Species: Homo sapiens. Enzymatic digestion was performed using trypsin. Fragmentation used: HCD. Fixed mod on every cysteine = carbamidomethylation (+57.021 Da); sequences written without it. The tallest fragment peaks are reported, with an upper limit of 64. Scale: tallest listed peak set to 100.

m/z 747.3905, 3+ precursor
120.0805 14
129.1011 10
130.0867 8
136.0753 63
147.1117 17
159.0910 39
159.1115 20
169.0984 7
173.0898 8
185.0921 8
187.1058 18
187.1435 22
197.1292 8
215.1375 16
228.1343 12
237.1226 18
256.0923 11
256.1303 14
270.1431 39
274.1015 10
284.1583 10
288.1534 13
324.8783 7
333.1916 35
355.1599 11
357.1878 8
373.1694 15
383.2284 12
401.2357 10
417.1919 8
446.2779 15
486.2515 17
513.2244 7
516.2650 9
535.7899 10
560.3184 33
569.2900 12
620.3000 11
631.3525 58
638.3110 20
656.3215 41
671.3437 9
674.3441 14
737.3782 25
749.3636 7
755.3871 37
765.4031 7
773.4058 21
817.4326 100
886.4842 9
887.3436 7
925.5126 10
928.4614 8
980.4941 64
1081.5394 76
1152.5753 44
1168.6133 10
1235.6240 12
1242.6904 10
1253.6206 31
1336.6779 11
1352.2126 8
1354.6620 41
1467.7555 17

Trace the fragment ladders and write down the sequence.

The neutral mass calculated from the precursor m/z 747.3905 and charge 3+ is 2239.150 Da.

y ions in order from the C-terminus, measured from water plus a proton (19.018):
y1 147.1117: +128.0939 = K
y2 333.1916: +186.0799 = W
y3 446.2779: +113.0863 = L/I
y4 560.3184: +114.0405 = N
y5 631.3525: +71.0341 = A
y6 817.4326: +186.0801 = W
y7 980.4941: +163.0615 = Y
y8 1081.5394: +101.0453 = T
y9 1152.5753: +71.0359 = A
y10 1253.6206: +101.0453 = T
y11 1354.6620: +101.0414 = T
y12 1467.7555: +113.0935 = L/I
MH+ minus the last y ion: 772.40 = a gap that this step does not resolve

From a start of one proton (1.007), the b ions read from the N-terminal end:
b? 187.1058: +186.0985 = a gap (could be W, or S + V, in either order)
b? 288.1534: +101.0476 = T
b? 401.2357: +113.0823 = L/I
b? 516.2650: +115.0293 = D
b? 773.4058: +257.1408 = a gap (could be E + K, or R + T, in either order)
b? 886.4842: +113.0784 = L/I

Putting the steps together: <186.0985>TLD<257.1408>LTTATYWANLWK. This is not a full sequence. L is written for L/I.

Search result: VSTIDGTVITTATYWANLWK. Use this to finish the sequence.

186.0985: VS, 186.100 by calculation
257.1408: GTV, 257.138 by calculation
Whole peptide: calculated 2239.152 Da, measured 2239.150.

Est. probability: 99%
Fragment ions:
147.11,y(1)
333.19,y(2)
446.28,y(3)
560.32,y(4)
631.35,y(5)
817.43,y(6)
980.49,y(7)
1081.54,y(8)
1152.58,y(9)
1253.62,y(10)
1354.66,y(11)
1467.76,y(12)
187.11,b(2)
288.15,b(3)
401.24,b(4)
516.27,b(5)
773.41,b(8)
886.48,b(9)
129.10,y(1)-H2O
130.09,y(1)-NH3
1235.62,y(10)-H2O
1336.68,y(11)-H2O
169.10,b(2)-H2O
270.14,b(3)-H2O
383.23,b(4)-H2O
656.32,b(7)-H2O
755.39,b(8)-H2O
159.11,a(2)
173.09,int. TA
187.14,int. TI-CO
197.13,int. TI-H2O
215.14,int. TI
228.13,int. NL
256.09,int. DGT-H2O
274.10,int. DGT
373.17,int. DGTV
136.08,immonium Y
159.09,immonium W